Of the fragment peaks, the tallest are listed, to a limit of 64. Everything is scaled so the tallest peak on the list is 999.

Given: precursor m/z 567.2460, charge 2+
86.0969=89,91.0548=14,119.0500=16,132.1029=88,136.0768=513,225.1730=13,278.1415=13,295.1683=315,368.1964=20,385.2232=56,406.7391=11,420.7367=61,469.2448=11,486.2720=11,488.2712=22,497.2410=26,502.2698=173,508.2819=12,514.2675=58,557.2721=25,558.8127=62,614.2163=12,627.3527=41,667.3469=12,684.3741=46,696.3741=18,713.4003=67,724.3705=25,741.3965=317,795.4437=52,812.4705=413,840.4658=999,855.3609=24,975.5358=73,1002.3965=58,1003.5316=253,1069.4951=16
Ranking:
* YGYDDLQM(ox)L (0.60)
Peak identities:
136.08,imm Y
502.27,y4-18
86.10,imm L/I
132.10,y1
1002.40,b8
855.36,b7
614.22,b5

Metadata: Sample source (organism): Homo sapiens. The study characterises the HLA class I immunopeptidome of an Ewing sarcoma cell line expressing HLA-A*02:01 to find presented epitopes of the tumour-associated antigen LOXHD1. Cells were analysed before and after interferon gamma exposure, and the eluted peptides were fractionated into pools before LC-MS. The sample: run type: fraction series; strain: SK-N-MC expressing HLA-A*02:01; material: cells; health: Ewing sarcoma; treatment: untreated; extract: HLA class I peptides (bb7.2 immunoprecipitation); fraction: 7. The workflow contained no protease digestion step. Data acquired on Orbitrap Fusion.